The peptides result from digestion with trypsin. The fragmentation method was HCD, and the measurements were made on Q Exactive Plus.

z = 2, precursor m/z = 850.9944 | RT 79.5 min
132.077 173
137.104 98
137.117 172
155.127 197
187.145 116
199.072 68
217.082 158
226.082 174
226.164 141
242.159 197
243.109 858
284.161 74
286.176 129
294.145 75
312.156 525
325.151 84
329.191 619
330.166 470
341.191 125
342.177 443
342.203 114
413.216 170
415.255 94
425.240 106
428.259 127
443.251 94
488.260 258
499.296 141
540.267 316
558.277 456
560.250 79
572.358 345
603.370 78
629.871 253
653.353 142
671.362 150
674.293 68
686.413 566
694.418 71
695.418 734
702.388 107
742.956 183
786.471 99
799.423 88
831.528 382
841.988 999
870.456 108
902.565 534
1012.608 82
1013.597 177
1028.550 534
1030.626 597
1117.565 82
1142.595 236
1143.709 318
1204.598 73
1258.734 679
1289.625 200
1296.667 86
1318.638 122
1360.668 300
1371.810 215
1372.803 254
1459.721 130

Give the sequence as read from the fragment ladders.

The precursor appears at m/z 850.9944 with charge 2+; its neutral mass is 1699.974 Da.

y series, read from the C-terminus, beginning at water plus a proton (19.018):
y1 155.127: +136.109 = K(+8.01)
y2 242.159: +87.032 = S
y3 329.191: +87.032 = S
y4 428.259: +99.068 = V
y5 499.296: +71.037 = A
y7 695.418: +196.122 = a gap consistent with P + V
y8 831.528: +136.110 = K(+8.01)
y9 902.565: +71.037 = A
y10 1030.626: +128.061 = Q
y11 1143.709: +113.083 = L/I
y12 1258.734: +115.025 = D
y13 1371.810: +113.076 = L/I
Between the last y ion and the whole peptide (MH+): 329.17 = a stretch that the mass alone does not identify

b ladder as read from the N-terminus, with a proton (1.007) as the base:
b2 217.082: +216.075 = a gap consistent with D + T, or E + S
b3 330.166: +113.084 = L/I
b4 443.251: +113.085 = L/I
b5 558.277: +115.026 = D
b6 671.362: +113.085 = L/I
b7 799.423: +128.061 = Q
b8 870.456: +71.033 = A
b? 1372.803: +502.347 = a stretch that the mass alone does not identify
Whole peptide (MH+, less water) minus the last b ion: 310.17 = a stretch that the mass alone does not identify

So far the sequence reads (216.075 Da)LLDLQAK[Label:13C(6)15N(2)](196.122 Da)AVSSK[Label:13C(6)15N(2)], with masses in place of the unread parts. Any L could be I.

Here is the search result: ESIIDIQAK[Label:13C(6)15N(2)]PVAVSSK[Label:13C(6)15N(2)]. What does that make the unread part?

216.075: ES, 216.075 by calculation
196.122: PV, 196.121 by calculation
Peptide mass: 1699.969 Da (calculated).

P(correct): 99%
Peak assignments:
| m/z | ion |
|---|---|
| 841.988 | precursor-H2O++ |
| 695.418 | y7 |
| 1258.734 | y12 |
| 329.191 | y3 |
| 1030.626 | y10 |
| 686.413 | y13++ |
| 902.565 | y9 |
| 312.156 | b3-H2O |
| 330.166 | b3 |
| 558.277 | b5 |
| 831.528 | y8 |
| 572.358 | y11++ |
| 1143.709 | y11 |
| 540.267 | b5-H2O |
| 1372.803 | b13 |
| 629.871 | y12++ |
| 1371.810 | y13 |
| 155.127 | y1 |
| 242.159 | y2 |
| 742.956 | y14++ |
| 1013.597 | y10-NH3 |
| 137.117 | y1-H2O |
| 217.082 | b2 |
| 671.362 | b6 |
| 653.353 | b6-H2O |
| 499.296 | y5 |
| 428.259 | y4 |
| 342.203 | int. IID |
| 870.456 | b8 |
| 425.240 | b4-H2O |
| 786.471 | y15++ |
| 415.255 | a4 |
| 443.251 | b4 |
| 799.423 | b7 |
| 1012.608 | y10-H2O |
| 199.072 | b2-H2O |